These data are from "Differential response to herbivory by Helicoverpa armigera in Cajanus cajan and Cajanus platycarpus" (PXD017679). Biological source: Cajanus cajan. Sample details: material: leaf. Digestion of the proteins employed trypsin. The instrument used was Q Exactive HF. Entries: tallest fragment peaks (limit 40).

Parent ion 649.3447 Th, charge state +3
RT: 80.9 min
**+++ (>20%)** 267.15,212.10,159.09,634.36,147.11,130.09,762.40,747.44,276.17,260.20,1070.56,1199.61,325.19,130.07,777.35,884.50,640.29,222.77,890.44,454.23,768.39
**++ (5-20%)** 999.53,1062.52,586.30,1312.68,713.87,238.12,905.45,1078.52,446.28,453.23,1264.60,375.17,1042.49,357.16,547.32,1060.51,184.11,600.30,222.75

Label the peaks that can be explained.
y1 +K 147.11 | y2 +L 260.20 | y3 +W 446.28 | y4 +T 547.32 | y5 +S 634.36 | y6 +I 747.44 | y7 +H 884.50 | y8 +D 999.53 | y9 +A 1070.56 | y10 +E 1199.61 | y12++ +NL 713.87 | y13++ +P 762.40 | b9 1062.52 | b10++ +H 600.30 | y1-NH3 130.09 | a2 267.15 | internal PN-CO 184.11 | internal PN 212.10 | internal FK 276.17 | internal PNL 325.19 | internal STW-H2O 357.16 | internal STW 375.17 | internal PNLE 454.23 | internal PNLEAD 640.29 | imm W 159.09

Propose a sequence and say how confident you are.
FFKPNLEADHISTWLK
Estimated confidence: high, 99%

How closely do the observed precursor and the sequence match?
A theoretical m/z of 649.3439 puts the error at +1.3 ppm.